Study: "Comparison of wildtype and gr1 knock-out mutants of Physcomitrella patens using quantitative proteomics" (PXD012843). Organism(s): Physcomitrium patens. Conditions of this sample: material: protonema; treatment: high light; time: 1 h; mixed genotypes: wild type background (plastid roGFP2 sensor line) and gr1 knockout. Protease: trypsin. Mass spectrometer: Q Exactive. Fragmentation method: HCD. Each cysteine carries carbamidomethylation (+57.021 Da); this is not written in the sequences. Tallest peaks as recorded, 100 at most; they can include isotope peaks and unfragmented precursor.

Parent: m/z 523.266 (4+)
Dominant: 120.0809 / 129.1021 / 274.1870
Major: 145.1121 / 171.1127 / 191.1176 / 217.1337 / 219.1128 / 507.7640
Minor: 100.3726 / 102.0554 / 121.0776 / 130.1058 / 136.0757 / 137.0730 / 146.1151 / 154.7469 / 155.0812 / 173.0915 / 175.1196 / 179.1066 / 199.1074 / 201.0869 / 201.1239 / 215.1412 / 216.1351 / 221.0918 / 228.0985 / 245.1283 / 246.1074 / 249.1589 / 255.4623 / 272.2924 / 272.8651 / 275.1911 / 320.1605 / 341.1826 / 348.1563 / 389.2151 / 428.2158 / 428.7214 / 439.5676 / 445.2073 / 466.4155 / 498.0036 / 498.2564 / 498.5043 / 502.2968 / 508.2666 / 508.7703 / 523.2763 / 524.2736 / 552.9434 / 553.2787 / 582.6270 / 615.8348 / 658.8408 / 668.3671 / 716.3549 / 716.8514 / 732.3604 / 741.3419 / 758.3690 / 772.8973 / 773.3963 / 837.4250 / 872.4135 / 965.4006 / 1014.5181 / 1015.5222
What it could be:
  TPFAELDSSKPGKDDIDVR 99%
Modified residues: none; Molecular formula: C90H144N24O33; Explained intensity: 64%; Source protein: Ferredoxin--nitrite reductase, chloroplastic (Nii1, Q8LSZ5); Location: 118-136; Taxon: Physcomitrium patens
Annotation: 175.12 [y1], 274.19 [y2], 389.22 [y3], 502.30 [y4], 732.36 [y6], 1014.52 [y9], 507.76 [y9²⁺], 658.84 [y12²⁺], 439.57 [y12³⁺], 716.35 [y13²⁺], 772.90 [y14²⁺], 837.43 [y15²⁺], 498.00 [y18⁴⁺], 199.11 [b2], 171.11 [a2], 155.08 [internal PG], 173.09 [internal AE-CO], 191.12 [internal FA-CO], 201.09 [internal AE], 216.14 [internal SK], 217.13 [internal PF-CO], 219.11 [internal FA], 245.13 [internal PF], 348.16 [internal FAE], 445.21 [internal PFAE], 102.06 [imm E], 120.08 [imm F], 275.19 [y2 13C], 498.26 [y18⁴⁺ 13C], 498.50 [y18⁴⁺ 13C2], 508.27 [y9²⁺ 13C], 508.77 [y9²⁺ 13C2], 716.85 [y13²⁺ 13C], 773.40 [y14²⁺ 13C], 1015.52 [y9 13C]